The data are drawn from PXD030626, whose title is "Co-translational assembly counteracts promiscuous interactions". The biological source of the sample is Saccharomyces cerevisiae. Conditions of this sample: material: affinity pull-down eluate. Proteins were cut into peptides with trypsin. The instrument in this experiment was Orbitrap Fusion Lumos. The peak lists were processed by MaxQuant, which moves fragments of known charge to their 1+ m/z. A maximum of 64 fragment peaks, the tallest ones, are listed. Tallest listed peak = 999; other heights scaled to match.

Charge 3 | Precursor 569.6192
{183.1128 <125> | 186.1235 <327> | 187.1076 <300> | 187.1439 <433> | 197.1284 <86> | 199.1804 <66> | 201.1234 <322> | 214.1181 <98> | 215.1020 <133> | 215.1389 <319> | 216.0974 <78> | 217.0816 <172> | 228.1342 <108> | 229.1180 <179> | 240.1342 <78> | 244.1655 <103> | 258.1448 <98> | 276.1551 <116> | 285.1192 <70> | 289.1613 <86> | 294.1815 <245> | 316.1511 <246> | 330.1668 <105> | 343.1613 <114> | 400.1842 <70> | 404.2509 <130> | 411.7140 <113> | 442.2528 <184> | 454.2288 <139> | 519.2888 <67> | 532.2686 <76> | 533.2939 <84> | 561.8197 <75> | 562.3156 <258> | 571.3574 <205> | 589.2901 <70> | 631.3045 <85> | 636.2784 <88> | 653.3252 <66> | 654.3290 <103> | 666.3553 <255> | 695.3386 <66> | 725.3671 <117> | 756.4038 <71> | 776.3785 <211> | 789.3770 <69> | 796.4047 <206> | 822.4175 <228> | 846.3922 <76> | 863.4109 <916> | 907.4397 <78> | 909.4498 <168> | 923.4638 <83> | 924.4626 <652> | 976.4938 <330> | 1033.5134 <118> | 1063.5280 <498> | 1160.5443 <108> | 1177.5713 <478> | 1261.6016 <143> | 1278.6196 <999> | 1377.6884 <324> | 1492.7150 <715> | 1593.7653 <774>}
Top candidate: LTDVTNSLSNEEKEK
Reliability: 99%
Chemical formula: C70H119N19O30
Bonds covered: 12 of 14
Taxon: Saccharomyces cerevisiae
Precursor neutral mass: 1705.836 Da
Stretches of unproven order: N10-E11, E14-K15
Labelled peaks: int(VT-H2O) (183.1128); int(DV-CO) (187.1076); a2 (187.1439); b2-H2O (197.1284); int(VT) (201.1234); int(DV) (215.1020); b2 (215.1389); int(TN) (216.0974); int(TD) (217.0816); y2-H2O (258.1448); y2 (276.1551); int(TDV) (316.1511); b3 (330.1668); y3 (404.2509); y9 2+ (532.2686); y4 (533.2939); y10 2+ (589.2901); y11-NH3 2+ (631.3045); y6 (776.3785); y7-NH3 (846.3922); y7 (863.4109); y8 (976.4938); y9 (1063.5280); y10-NH3 (1160.5443); y10 (1177.5713); y11-NH3 (1261.6016); y11 (1278.6196); y12 (1377.6884); y13 (1492.7150); y14 (1593.7653)